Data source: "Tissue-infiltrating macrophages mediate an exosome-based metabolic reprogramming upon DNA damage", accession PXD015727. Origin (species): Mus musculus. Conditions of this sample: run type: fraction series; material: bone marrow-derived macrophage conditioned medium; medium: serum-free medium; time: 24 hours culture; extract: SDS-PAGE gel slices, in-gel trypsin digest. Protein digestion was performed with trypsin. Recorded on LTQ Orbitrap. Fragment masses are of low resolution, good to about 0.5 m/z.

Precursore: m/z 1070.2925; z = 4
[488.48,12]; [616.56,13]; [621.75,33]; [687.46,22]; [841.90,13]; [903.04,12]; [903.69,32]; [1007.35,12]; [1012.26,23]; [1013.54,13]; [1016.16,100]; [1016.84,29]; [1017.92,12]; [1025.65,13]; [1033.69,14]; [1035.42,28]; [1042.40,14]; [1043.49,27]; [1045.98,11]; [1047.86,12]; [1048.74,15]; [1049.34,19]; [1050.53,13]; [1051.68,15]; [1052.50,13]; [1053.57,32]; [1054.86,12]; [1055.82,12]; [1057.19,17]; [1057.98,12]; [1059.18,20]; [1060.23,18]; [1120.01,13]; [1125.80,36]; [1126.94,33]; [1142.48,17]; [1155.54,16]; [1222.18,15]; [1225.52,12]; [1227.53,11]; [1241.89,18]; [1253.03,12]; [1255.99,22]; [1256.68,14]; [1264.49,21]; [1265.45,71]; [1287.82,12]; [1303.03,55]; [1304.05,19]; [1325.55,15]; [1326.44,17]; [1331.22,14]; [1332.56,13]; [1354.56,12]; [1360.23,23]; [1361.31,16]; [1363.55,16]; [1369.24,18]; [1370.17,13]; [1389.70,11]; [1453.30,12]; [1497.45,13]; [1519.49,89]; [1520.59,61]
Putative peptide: ISTAIDDM(ox)EAFTKLTDNIFLEVLHSTDPQLSEAQSILR
Conf.: high
Alternative assignments: none close
Modified residues: oxidation on M8 | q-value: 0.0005 | From protein: Deoxynucleoside triphosphate triphosphohydrolase SAMHD1 (Samhd1, Q60710) | Protein positions: 452-489 | Taxon: Mus musculus | Measured neutral mass: 4277.141 Da | Residues the ladder does not order: I1-A4, D6-D16, N17-I18, F19-L20, E21-D27, S31-E32, S35-R38
Assignments: y4 at 488.48 | y5 at 616.56 | y6 at 687.46 | y8 at 903.69 | y9 at 1016.84 | y11 at 1241.89 | y11(2+) at 621.75 | y18(2+) at 1012.26 | y20(2+) at 1142.48 | y22(2+) at 1255.99 | y33(3+) at 1265.45 | y34(3+) at 1303.03 | b27(2+) at 1519.49 | b27(3+) at 1013.54 | b28(3+) at 1045.98 | y9 isotope at 1017.92